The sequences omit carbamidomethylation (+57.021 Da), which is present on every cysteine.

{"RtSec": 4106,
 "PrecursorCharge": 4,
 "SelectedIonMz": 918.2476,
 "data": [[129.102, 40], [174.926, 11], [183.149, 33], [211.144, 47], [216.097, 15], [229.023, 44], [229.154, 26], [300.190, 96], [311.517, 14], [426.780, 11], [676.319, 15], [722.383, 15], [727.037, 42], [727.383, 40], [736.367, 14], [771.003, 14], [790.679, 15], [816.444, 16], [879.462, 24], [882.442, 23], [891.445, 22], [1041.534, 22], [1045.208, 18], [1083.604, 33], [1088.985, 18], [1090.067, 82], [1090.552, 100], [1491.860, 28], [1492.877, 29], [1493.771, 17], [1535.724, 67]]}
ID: KRLLEGSLGEPTPLPPPTSQQPPVGAPHRASGTSPL (confidence 60%)
Measured neutral mass: 3668.961 Da
Explained peaks: {"211.14": "y2-H2O", "216.10": "ASG internal", "229.15": "y2", "722.38": "y15++", "727.04": "y22+++", "1041.53": "y21++", "1083.60": "b10", "1090.07": "y22++", "1491.86": "b14"}

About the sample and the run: Sample origin: Homo sapiens. Conditions of this sample: material: frontal cortex; clinical group: Alzheimer's disease. The digesting enzyme was Lys-N. Fragmentation was carried out by HCD, with Orbitrap Eclipse as the instrument.